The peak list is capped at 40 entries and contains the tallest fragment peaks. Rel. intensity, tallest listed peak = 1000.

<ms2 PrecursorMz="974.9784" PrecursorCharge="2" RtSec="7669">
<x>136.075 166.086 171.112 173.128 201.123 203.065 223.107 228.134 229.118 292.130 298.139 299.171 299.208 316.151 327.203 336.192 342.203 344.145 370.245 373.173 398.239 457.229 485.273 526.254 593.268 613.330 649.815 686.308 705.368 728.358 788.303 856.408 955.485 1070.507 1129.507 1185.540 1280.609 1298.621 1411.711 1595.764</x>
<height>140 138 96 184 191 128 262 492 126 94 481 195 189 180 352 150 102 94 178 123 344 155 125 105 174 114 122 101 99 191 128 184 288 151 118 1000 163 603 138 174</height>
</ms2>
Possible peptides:
- AGVVASQDQVDDLLDSLGF (99%)
PTMs: none | Calculated mass: 1947.9426 Da | Precursor mass error: -0.2 ppm | Protein: Protein phosphatase CheZ (cheZ, Q8XCG0) | Residues: 196-214 | Taxon: Escherichia coli
Peak labels:
166.086: y1
171.112: int VA
173.128: int SL-CO
201.123: int SL
203.065: int DS
223.107: y2
228.134: b3
229.118: int DL
298.139: int LDS-H2O
299.208: a4
316.151: int LDS
327.203: b4
336.192: y3
342.203: int DLL
344.145: int DDL
370.245: a5
373.173: int DSLG
398.239: b5
457.229: int DDLL
485.273: b6
613.330: b7
728.358: b8
856.408: b9
955.485: b10
1070.507: b11
1185.540: b12
1280.609: b13-H2O
1298.621: b13
1411.711: b14
1595.764: b16-H2O

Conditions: Species listed for the study: Escherichia coli and Bacillus subtilis subsp. subtilis 6051-HGW. Experimental condition: strain: K12; material: cells; medium: M9 minimal medium with glucose; treatment: glucose-2-13C labeling; dose: 0% 13C2 glucose (natural abundance). The digest was prepared with trypsin. Run on Q Exactive Plus, fragmented with HCD.